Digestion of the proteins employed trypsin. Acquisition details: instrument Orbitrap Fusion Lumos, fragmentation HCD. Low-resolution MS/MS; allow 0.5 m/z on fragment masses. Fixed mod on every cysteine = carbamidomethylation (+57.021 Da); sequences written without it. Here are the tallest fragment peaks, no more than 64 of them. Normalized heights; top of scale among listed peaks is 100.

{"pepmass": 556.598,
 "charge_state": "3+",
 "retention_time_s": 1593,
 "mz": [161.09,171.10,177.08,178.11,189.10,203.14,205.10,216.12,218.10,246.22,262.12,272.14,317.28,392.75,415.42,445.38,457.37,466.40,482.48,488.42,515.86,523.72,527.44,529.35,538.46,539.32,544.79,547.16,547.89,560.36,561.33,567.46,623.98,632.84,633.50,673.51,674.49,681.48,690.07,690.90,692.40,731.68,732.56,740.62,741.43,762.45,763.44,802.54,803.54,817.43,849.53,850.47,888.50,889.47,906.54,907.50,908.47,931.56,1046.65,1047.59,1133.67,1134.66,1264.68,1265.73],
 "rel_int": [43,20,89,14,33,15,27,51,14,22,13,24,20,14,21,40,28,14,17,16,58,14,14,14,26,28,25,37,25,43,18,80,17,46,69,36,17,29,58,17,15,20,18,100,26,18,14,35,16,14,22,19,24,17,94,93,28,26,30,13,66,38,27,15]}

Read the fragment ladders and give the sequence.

Precursor record: m/z 556.598 | charge 3+ | neutral mass 1666.772 Da.

y series | from C-terminus | start H2O + H+ (19.018):
y2 246.22: +227.20 = a gap consistent with A + R, or K/Q + V, or L/I + N
y3 317.28: +71.06 = A
y4 445.38: +128.10 = K/Q
y5 560.36: +114.98 = D
y6 673.51: +113.15 = L/I
y7 802.54: +129.03 = E
y8 931.56: +129.02 = E
y9 1046.65: +115.09 = D
y10 1133.67: +87.02 = S
y11 1264.68: +131.01 = M
MH+ exceeds the last y ion by 403.10, corresponding to a stretch of undetermined residues

What the steps support is [gap 403.10]MSDEELD(K/Q)A[gap 227.20]; they leave the rest open. Leu and Ile weigh the same, so both are written L.

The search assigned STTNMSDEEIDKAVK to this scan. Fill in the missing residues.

The gap of 403.10 is STTN, calculated 403.170.
The gap of 227.20 is VK, calculated 227.163.
The whole peptide comes to 1666.772 Da, against 1666.772 measured.

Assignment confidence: 0.99
Peak labels: 740.62 y13^2+, 567.46 y10^2+, 1133.67 y10, 690.07 y12^2+, 632.84 y11^2+, 161.09 a2, 560.36 y5, 445.38 y4, 1134.66 y10 iso1, 673.51 y6, 802.54 y7, 189.10 b2, 1046.65 y9, 457.37 y8-H2O^2+, 1264.68 y11, 931.56 y8, 272.14 b3-H2O, 246.22 y2, 171.10 b2-H2O, 317.28 y3, 561.33 y5 iso1, 623.98 y11-H2O^2+, 674.49 y6 iso1, 803.54 y7 iso1, 1265.73 y11 iso1, 392.75 y7-H2O^2+, 523.72 y9^2+, 466.40 y8^2+, 262.12 a3, 1047.59 y9 iso1